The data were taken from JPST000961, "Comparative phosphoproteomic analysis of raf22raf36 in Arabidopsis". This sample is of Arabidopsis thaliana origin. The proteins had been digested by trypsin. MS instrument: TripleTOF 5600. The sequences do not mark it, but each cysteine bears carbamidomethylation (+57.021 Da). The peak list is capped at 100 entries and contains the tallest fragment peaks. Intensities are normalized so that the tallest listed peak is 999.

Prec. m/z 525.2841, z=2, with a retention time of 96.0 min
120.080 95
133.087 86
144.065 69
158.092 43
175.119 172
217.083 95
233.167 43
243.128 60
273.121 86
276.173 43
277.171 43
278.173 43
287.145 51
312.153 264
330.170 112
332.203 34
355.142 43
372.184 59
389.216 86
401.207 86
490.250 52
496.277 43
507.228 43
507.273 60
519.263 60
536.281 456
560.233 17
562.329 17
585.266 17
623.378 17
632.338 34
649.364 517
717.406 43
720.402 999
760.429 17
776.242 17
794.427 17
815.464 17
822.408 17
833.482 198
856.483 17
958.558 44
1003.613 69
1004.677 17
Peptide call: DTIALFVDR (almost certain)
Modifications: none
Chemical formula: C47H76N12O15
Intensity explained: 78%
Backbone bonds with an ion: 7 of 8
Measured neutral mass: 1048.554 Da
Order not shown by the fragments: D1-T2
What each peak is: y6+ 720.40, y5+ 649.36, y4+ 536.28, b3-H2O+ 312.15, y7+ 833.48, y1+ 175.12, b3+ 330.17, immonium F 120.08, b2+ 217.08, y2-NH3+ 273.12, y3+ 389.22, b4+ 401.21, y4-NH3+ 519.26, y3-NH3+ 372.18, y1-NH3+ 158.09, b5-H2O+ 496.28, y5-NH3+ 632.34, b7+ 760.43, y7-H2O+ 815.46